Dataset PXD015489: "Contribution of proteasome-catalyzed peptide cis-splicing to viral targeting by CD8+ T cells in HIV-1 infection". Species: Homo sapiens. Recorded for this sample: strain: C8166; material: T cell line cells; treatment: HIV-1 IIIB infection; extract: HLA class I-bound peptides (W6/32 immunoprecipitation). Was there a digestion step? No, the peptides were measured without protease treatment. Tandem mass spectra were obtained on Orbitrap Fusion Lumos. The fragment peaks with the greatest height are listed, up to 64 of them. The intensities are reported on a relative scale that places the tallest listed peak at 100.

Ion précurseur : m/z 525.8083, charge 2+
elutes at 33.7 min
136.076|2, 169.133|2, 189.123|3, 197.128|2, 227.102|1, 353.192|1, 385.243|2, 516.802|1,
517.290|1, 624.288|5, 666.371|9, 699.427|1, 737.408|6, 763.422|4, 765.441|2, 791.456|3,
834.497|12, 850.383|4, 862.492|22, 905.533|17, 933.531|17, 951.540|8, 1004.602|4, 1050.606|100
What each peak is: 189.123 (y2 +AV), 385.243 (y4 +PV), 666.371 (b5), 763.422 (b6 +P), 862.492 (b7 +V), 933.531 (b8 +A), 834.497 (a7), 905.533 (a8), 516.802 (parent-H2O 2+), 517.290 (parent-NH3 2+), 1050.606 (parent), 136.076 (imm Y)
Interpretation: YARFKPVAV - 99%
Modified residues: none
Molecular formula: C51H79N13O11
Theoretical neutral mass: 1049.6022 Da
Cleavages seen: 4 of 8
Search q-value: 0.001
Species: Homo sapiens
Neutral mass: 1049.602 Da
Order not shown by the fragments: Y1-K5